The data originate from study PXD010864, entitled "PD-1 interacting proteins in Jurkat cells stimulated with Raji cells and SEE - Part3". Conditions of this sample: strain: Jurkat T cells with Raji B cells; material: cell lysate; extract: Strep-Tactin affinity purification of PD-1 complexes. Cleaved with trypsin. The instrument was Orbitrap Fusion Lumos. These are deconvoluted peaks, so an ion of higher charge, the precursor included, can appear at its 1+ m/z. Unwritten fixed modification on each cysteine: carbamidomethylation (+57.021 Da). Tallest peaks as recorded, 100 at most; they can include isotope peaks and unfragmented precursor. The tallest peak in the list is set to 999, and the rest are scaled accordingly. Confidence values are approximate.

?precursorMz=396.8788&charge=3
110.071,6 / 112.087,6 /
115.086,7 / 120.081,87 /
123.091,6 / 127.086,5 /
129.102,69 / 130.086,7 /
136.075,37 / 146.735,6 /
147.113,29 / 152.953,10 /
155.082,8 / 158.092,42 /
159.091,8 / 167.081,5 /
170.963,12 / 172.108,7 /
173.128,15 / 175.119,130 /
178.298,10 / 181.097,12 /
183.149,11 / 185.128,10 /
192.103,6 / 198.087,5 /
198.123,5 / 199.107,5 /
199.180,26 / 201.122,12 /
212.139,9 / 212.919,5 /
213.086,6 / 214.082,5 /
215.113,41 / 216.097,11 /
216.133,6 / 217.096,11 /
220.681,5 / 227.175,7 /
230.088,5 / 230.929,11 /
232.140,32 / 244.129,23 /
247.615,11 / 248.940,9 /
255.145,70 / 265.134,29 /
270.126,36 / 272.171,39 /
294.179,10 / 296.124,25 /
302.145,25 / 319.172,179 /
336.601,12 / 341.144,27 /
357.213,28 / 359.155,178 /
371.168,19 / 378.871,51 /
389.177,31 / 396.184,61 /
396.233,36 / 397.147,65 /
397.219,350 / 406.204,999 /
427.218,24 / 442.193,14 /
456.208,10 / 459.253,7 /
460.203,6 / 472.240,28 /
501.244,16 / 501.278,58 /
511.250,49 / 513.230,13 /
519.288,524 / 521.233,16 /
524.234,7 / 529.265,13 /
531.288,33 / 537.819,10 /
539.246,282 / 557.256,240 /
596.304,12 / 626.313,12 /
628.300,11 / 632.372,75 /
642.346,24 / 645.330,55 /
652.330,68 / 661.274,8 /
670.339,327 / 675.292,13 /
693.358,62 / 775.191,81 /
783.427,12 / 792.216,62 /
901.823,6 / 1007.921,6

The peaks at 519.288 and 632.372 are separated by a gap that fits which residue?
The match is leucine or isoleucine (L/I): gap 113.084, residue mass 113.084.

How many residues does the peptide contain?
11 residues in total.

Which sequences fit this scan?
KDDPTLLSSGR (0.99)

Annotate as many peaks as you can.
406.204 (y4) | 519.288 (y5) | 670.339 (b6) | 539.246 (b5-18) | 557.256 (b5) | 319.172 (y3) | 359.155 (b3) | 175.119 (y1) | 632.372 (y6) | 652.330 (b6-18) | 501.278 (y5-18) | 158.092 (y1-17) | 215.113 (y2-17) | 270.126 (b5-18^2) | 232.140 (y2) | 389.177 (y4-17) | 341.144 (b3-18) | 199.180 (LL-28 internal) | 302.145 (y3-17) | 427.218 (b8-17^2) | 642.346 (a6) | 244.129 (b2) | 173.128 (LS-28 internal) | 201.122 (LS internal) | 783.427 (b7) | 181.097 (PT-18 internal) | 456.208 (b4) | 227.175 (LL internal) | 216.133 (a2) | 213.086 (DP internal) | 112.087 (immonium R-17) | 199.107 (PT internal)

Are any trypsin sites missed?
Total missed: 1 (after K1).

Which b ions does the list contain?
b2, b3, b4, b5, b6 and b7.